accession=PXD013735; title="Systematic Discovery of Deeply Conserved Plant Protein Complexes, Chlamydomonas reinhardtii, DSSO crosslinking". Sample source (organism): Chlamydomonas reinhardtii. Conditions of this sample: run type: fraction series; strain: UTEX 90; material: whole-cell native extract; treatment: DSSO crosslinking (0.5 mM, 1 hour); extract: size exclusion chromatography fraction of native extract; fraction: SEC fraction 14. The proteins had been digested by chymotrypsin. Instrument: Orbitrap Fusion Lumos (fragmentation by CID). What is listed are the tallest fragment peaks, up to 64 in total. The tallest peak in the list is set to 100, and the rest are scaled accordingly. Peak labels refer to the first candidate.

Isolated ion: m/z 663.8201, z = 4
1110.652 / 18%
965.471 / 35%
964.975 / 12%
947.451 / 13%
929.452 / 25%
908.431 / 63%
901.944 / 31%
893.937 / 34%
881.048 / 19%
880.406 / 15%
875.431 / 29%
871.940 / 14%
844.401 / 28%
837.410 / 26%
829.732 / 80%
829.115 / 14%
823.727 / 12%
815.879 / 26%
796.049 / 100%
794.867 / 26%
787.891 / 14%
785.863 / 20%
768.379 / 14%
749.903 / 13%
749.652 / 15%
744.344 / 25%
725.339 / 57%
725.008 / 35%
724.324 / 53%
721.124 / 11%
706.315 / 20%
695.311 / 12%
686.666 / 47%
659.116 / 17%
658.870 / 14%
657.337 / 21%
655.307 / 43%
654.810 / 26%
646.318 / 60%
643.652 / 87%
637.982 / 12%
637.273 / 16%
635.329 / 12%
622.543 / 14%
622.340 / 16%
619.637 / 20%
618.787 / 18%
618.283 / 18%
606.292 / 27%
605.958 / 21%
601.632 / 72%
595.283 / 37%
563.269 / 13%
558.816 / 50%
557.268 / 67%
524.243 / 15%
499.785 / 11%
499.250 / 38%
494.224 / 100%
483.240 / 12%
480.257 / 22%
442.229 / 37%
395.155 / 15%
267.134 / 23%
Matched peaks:
  267.134 y2 +TF
  480.257 y4 +GR
  595.283 y5 +D
  724.324 y6 +E
  837.410 y7 +L
  965.471 y8 +Q
  483.240 y8++
  657.337 b5
  744.344 b13++
  794.867 b14++ +T
  844.401 b15++ +V
  563.269 b15+++
  908.431 b16++ +Q
  605.958 b16+++
  964.975 b17++ +L
  643.652 b17+++
  686.666 b18+++ +E
  725.008 b19+++ +D
  796.049 b21+++ +GR
  829.732 b22+++ +T
  706.315 y6-H2O
  947.451 y8-H2O
  785.863 b14-H2O++
  606.292 b16+++ iso1
  725.339 b19+++ iso1
Proposed sequence: TERRNDTTGNNEVTVQLEDGRTF
Match probability: 0.90
Modifications: none | Molecular formula: C107H174N36O43 | Precursor error: -0.8 ppm | Intensity explained: 47% | Bonds covered: 10 of 22 | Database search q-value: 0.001 | Protein match: Zeaxanthin epoxidase, chloroplastic (ZEP1, Q84U73) | Position in protein: 228-250 | Species: Chlamydomonas reinhardtii | Measured neutral mass: 2651.251 Da | Order taken from the database: T1-N5, D6-V13, G20-R21